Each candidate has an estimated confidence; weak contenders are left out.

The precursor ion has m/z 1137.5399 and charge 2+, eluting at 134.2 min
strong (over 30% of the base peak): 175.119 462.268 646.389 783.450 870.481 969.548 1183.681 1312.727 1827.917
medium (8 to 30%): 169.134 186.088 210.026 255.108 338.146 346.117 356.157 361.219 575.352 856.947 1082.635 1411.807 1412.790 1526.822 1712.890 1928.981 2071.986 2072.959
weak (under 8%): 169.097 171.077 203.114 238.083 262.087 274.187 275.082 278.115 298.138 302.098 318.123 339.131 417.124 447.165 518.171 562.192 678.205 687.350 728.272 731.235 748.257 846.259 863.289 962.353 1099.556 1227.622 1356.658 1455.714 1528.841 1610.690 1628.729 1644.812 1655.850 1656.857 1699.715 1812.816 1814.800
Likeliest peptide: ANC[Carbamidomethyl]TN[Deamidated]GEDVETLVSHALTSVR (99%)
Formula: C92H152N28O37S
Calculated mass: 2273.0594 Da
Bond coverage: 19 of 20
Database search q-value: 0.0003
Species: Leishmania tarentolae
Precursor neutral mass: 2273.065 Da
Fragment matches: 175.119 -> y(1), 186.088 -> b(2), 262.087 -> int. C[Carbamidomethyl]T, 274.187 -> y(2), 275.082 -> int. NC[Carbamidomethyl], 302.098 -> int. N[Deamidated]GE, 318.123 -> a(3), 346.117 -> b(3), 361.219 -> y(3), 417.124 -> int. N[Deamidated]GED, 447.165 -> b(4), 462.268 -> y(4), 562.192 -> b(5), 575.352 -> y(5), 646.389 -> y(6), 731.235 -> b(7)-NH3, 748.257 -> b(7), 783.450 -> y(7), 846.259 -> b(8)-NH3, 856.947 -> y(16)^2, 863.289 -> b(8), 870.481 -> y(8), 962.353 -> b(9), 969.548 -> y(9), 1082.635 -> y(10), 1183.681 -> y(11), 1312.727 -> y(12), 1411.807 -> y(13), 1526.822 -> y(14), 1610.690 -> b(15)-H2O, 1655.850 -> y(15), 1656.857 -> y(15) iso1, 1699.715 -> b(16), 1712.890 -> y(16), 1812.816 -> b(17), 1827.917 -> y(17), 2071.986 -> y(19)-NH3

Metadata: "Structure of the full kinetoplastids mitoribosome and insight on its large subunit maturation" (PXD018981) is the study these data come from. Species in the dataset: Leishmania tarentolae and Trypanosoma cruzi cruzi. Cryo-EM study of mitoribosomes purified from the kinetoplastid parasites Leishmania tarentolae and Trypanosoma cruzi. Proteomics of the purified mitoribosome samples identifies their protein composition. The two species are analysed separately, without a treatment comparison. The peptides result from digestion with trypsin. Instrument used: Q Exactive. Fragmentation used: HCD.